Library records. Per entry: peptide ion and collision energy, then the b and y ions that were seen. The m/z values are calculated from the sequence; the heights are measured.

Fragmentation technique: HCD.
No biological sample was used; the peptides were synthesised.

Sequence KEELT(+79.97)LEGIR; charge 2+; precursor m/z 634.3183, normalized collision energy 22
175.119/53 y1
258.145/20 b2
288.203/13 y2
345.224/63 y3
387.187/22 b3
474.267/47 y4
500.271/28 b4
570.271/15 y9++
587.351/100 y5
681.286/13 b5
768.365/30 y6
794.370/17 b6
881.449/33 y7
923.412/51 b7
1010.492/36 y8
1093.518/38 b9
1139.534/65 y9

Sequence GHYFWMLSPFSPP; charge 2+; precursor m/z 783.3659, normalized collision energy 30
195.088/4 b2
300.155/100 y3
358.151/7 b3
505.219/5 b4
631.309/9 y6
691.299/5 b5
744.393/2 y7
822.339/13 b6
935.423/24 b7
1266.576/6 b10

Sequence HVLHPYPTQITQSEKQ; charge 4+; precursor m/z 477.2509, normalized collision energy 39
147.076/57 y1
237.135/38 b2
275.171/64 y2
282.154/2 b7+++
292.669/16 b5++
310.156/9 y5++
350.219/35 b3
374.200/86 b6++
404.214/13 y3
422.727/9 b7++
473.251/37 b8++
481.251/2 y8++
487.278/100 b4
491.246/39 y4
537.280/23 b9++
619.305/17 y5
720.352/20 y6
747.394/71 b6
833.436/3 y7
945.494/6 b8
1073.553/6 b9

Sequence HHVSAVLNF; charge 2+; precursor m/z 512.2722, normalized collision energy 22
166.086/30 y1
275.125/5 b2
280.129/63 y2
316.169/17 b6++
372.711/29 b7++
374.194/6 b3
393.213/19 y3
429.733/53 b8++
461.226/3 b4
492.282/2 y4
532.263/15 b5
631.331/97 b6
744.415/100 b7
858.458/35 b8

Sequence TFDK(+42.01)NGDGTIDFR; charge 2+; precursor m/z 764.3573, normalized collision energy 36
175.119/14 y1
249.123/11 b2
322.187/100 y2
364.150/5 b3
437.214/11 y3
534.256/2 b4
550.298/4 y4
651.346/4 y5
708.367/42 y6
823.394/8 y7
880.416/29 y8
994.459/31 y9
1164.564/10 y10
1279.591/14 y11

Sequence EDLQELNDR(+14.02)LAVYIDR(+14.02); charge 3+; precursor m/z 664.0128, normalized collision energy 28
189.135/12 y1
245.077/22 b2
290.658/3 y4++
358.161/5 b3
417.246/6 y3
486.219/3 b4
517.311/12 y8++
574.825/8 y9++
580.309/15 y4
615.262/2 b5
631.846/43 y10++
679.377/13 y5
688.388/63 y11++
750.414/8 y6
752.910/100 y12++
816.939/58 y13++
863.499/2 y7
873.481/22 y14++
930.994/4 y15++

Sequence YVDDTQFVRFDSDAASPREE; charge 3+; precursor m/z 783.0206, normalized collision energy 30
263.139/19 b2
378.166/3 b3
493.193/3 b4
530.257/5 y4
617.289/5 y5
688.326/6 y6
690.313/11 y12++
739.847/5 y13++
759.363/12 y7
813.381/10 y14++
874.390/3 y8
877.411/9 y15++
927.935/20 y16++
961.422/7 y9
985.448/21 y17++
1042.961/100 y18++
1092.496/7 y19++
1223.517/3 y11

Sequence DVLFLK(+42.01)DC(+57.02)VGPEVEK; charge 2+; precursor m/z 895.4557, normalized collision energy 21
147.113/6 y1
215.103/21 b2
276.155/31 y2
328.187/43 b3
375.224/9 y3
475.255/46 b4
588.339/33 b5
601.319/35 y5
658.341/100 y6
731.866/62 y12++
757.409/8 y7
758.445/36 b6
788.408/66 y13++
873.472/15 b7
917.440/17 y8
1032.467/80 y9
1033.502/17 b8
1132.571/37 b9
1189.592/24 b10
1202.572/69 y10
1315.656/62 y11
1415.688/6 b12
1462.725/30 y12
1514.756/7 b13

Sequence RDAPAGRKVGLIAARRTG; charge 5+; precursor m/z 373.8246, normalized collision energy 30
272.135/53 b2
316.185/11 y6++
333.188/3 y3
343.172/60 b3
372.727/10 y7++
426.744/6 b8++
429.269/5 y8++
433.277/2 y12+++
452.285/37 y13+++
457.780/14 y9++
475.964/100 y14+++
504.789/2 b10++
507.314/7 y10++
508.314/32 y15+++
561.331/2 b11++
571.362/7 y11++

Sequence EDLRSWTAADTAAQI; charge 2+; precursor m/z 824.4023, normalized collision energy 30
260.160/49 y2
331.198/13 y3
514.262/12 b4
515.751/18 b9++
573.265/22 b10++
601.294/15 b5
623.789/81 b11++
659.307/22 b12++
888.421/23 b7
959.458/52 b8
1030.495/55 b9
1145.522/57 b10
1246.570/23 b11
1317.607/67 b12
1388.644/100 b13

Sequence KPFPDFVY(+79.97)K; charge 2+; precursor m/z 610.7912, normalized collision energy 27
147.113/15 y1
226.155/69 b2
373.223/43 b3
390.142/40 y2
424.683/10 y6++
470.276/2 b4
489.211/7 y3
498.217/15 y7++
537.738/2 b8++
546.744/72 y8++
585.303/20 b5
636.279/30 y4
732.372/5 b6
751.306/8 y5
831.440/27 b7
848.359/100 y6
995.427/64 y7
1074.470/17 b8
1092.480/65 y8

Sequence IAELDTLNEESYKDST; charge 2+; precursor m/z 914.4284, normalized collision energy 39
120.066/4 y1
185.128/100 b2
207.098/3 y2
314.171/48 b3
427.255/3 b4
450.219/32 y4
542.282/1 b5
613.283/7 y5
643.330/2 b6
700.315/7 y6
701.304/1 y12++
829.357/2 y7
958.400/1 y8
1072.443/2 y9

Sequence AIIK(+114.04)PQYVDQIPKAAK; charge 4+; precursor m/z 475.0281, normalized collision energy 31
147.113/10 y1
185.128/34 b2
218.150/5 y2
257.671/8 y5++
270.679/2 b4++
289.187/13 y3
298.213/4 b3
314.213/2 y6++
378.242/4 y7++
417.282/5 y4
435.756/13 y8++
453.254/15 y12+++
485.290/14 y9++
514.335/100 y5
533.967/13 y13+++
540.350/4 b4
566.822/14 y10++
571.661/12 y14+++
627.419/17 y6
630.851/5 y11++
679.377/73 y12++
755.477/11 y7
765.462/1 b6
800.446/6 y13++
870.504/35 y8
969.573/8 y9
1132.636/11 y10

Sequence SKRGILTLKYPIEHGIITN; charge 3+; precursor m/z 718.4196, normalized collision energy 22
133.061/18 y1
234.108/27 y2
347.193/18 y3
435.282/9 b8++
497.272/8 y9++
499.329/61 b9++
578.803/9 y10++
580.861/100 b10++
642.851/5 y11++
654.357/6 y6
699.393/13 y12++
750.451/13 b13++
818.980/14 b14++
847.491/9 b15++
904.033/47 b16++
960.575/61 b17++
993.536/49 y9
1011.099/13 b18++
1156.600/23 y10